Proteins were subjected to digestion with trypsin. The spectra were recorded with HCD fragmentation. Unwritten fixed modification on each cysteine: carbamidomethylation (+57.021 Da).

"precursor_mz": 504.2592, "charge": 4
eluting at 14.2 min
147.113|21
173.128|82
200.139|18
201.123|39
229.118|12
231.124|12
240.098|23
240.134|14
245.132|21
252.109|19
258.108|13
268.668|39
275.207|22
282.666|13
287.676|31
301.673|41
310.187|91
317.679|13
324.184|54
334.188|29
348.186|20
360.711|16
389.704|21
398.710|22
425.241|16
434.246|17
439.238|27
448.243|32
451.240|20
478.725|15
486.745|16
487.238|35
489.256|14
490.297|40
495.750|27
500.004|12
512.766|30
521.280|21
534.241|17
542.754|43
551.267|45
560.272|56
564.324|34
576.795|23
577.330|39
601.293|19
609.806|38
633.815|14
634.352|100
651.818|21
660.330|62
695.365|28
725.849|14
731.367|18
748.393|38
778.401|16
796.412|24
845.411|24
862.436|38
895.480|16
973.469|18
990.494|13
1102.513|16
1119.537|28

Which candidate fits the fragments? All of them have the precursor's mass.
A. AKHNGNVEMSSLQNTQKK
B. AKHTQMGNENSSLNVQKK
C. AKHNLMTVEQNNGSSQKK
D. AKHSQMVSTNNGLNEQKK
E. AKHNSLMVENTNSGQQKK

C (AKHNLMTVEQNNGSSQKK). b and y ions matched to peaks: 4 for A, 3 for B, 28 for C, 4 for D and 4 for E.

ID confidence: firm
Ion assignments: 147.113 (y1+); 173.128 (int TV-CO); 200.139 (b2+); 201.123 (int TV); 229.118 (int VE); 240.098 (int EQ-H2O); 245.132 (int LM); 252.109 (int HN); 258.108 (int EQ); 275.207 (y2+); 282.666 (b5++); 317.679 (y6++); 348.186 (b6++); 389.704 (b7-H2O++); 398.710 (b7++); 439.238 (b8-H2O++); 448.243 (b8++); 451.240 (b4+); 486.745 (y9-H2O++); 487.238 (y9-NH3++); 490.297 (y4+); 495.750 (y9++); 500.004 (precursor-NH3++++); 512.766 (b9++); 551.267 (y10-H2O++); 560.272 (y10++); 564.324 (b5+); 576.795 (b10++); 577.330 (y5+); 601.293 (y11-NH3++); 609.806 (y11++); 633.815 (b11++); 634.352 (y6+); 651.818 (y12-NH3++); 660.330 (y12++); 695.365 (b6+); 725.849 (y13++); 731.367 (y7-NH3+); 748.393 (y7+); 778.401 (b7-H2O+); 796.412 (b7+); 845.411 (y8-NH3+); 862.436 (y8+); 895.480 (b8+); 973.469 (y9-NH3+); 990.494 (y9+); 1102.513 (y10-NH3+); 1119.537 (y10+)